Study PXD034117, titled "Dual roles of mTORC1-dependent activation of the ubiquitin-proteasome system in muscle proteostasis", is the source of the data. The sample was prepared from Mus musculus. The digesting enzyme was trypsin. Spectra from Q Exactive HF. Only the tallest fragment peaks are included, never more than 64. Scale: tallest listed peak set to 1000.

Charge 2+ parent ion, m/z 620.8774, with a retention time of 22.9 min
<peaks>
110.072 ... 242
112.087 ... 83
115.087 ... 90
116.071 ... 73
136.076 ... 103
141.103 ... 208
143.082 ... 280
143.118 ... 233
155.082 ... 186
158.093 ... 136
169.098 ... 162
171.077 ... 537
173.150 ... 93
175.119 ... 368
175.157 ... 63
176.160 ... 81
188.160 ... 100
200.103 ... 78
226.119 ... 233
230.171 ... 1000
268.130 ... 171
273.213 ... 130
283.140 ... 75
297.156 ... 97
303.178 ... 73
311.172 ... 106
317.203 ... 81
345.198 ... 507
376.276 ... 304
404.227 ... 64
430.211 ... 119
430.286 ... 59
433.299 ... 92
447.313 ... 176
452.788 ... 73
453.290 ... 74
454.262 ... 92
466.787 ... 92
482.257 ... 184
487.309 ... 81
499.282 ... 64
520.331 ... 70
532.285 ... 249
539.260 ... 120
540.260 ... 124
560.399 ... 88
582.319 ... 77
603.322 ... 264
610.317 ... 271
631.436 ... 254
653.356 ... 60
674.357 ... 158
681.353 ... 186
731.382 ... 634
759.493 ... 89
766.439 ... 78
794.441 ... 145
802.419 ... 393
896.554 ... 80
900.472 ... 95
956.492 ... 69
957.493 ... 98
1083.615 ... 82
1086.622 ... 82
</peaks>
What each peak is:
y1 +K[TMT6plex]: 376.276
y2 +A: 447.313
y3 +L: 560.399
y4 +A: 631.436
y5 +Q: 759.493
y6 +H: 896.554
b1 +[TMT6plex]-D: 345.198
b2 +H: 482.257
b3 +Q: 610.317
b4 +A: 681.353
b5 +L: 794.441
y2-17: 430.286
a1: 317.203
a2: 454.262
a3: 582.319
a4: 653.356
a5: 766.439
immonium H: 110.072
intact tag: 230.171
Peptide: [TMT6plex]-DHQALAK[TMT6plex] (firm)
Mods: a TMT 6/10/11-plex tag on the N-terminus and a TMT 6/10/11-plex tag on K7; Molecular formula: C49[13C]8H95N13[15N]2O15; Explained intensity: 37%